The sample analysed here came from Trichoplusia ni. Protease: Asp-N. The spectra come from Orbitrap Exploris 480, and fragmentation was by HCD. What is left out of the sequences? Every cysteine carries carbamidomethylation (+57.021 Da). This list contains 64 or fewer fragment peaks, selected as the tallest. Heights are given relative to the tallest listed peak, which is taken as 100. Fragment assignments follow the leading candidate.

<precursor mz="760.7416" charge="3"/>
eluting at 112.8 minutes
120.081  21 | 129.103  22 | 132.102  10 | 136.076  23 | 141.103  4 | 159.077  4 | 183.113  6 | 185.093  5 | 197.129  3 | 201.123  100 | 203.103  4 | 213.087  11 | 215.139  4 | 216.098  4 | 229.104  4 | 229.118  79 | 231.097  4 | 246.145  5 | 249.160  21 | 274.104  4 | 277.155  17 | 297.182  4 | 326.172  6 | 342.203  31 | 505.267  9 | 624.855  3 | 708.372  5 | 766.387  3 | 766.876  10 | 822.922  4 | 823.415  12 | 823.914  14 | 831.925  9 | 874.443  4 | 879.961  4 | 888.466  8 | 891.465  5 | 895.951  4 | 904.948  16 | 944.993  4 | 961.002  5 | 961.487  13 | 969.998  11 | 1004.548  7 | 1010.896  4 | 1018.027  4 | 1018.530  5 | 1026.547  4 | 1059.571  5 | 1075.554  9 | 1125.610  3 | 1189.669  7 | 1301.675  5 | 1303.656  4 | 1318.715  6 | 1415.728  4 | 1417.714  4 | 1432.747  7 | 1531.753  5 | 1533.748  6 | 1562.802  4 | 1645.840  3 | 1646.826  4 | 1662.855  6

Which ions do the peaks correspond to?
132.102 y1 +L | 246.145 y2 +N | 891.465 y7 | 1004.548 y8 +L | 1189.669 y10 +GK | 1318.715 y11 +E | 1432.747 y12 +N | 1662.855 y14 +TE | 831.925 y14++ | 888.466 y15++ +L | 969.998 y16++ +Y | 1026.547 y17++ +L | 229.118 b2 +DL | 342.203 b3 +L | 505.267 b4 +Y | 1018.027 b17++ | 874.443 y7-NH3 | 1301.675 y11-NH3 | 1415.728 y12-NH3 | 708.372 y12-NH3++ | 822.922 y14-H2O++ | 823.415 y14-NH3++ | 879.961 y15-NH3++ | 961.002 y16-H2O++ | 961.487 y16-NH3++ | 201.123 a2 | 197.129 internal-LT-H2O | 203.103 internal-TE-CO | 213.087 internal-TE-H2O | 215.139 internal-LT | 231.097 internal-TE | 249.160 internal-LY-CO | 277.155 internal-LY | 120.081 immonium F | 136.076 immonium Y | 823.914 y14-NH3++ 13C | 1018.530 b17++ 13C

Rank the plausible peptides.
* DLLYLTENEGKLRLDNFNL | 0.90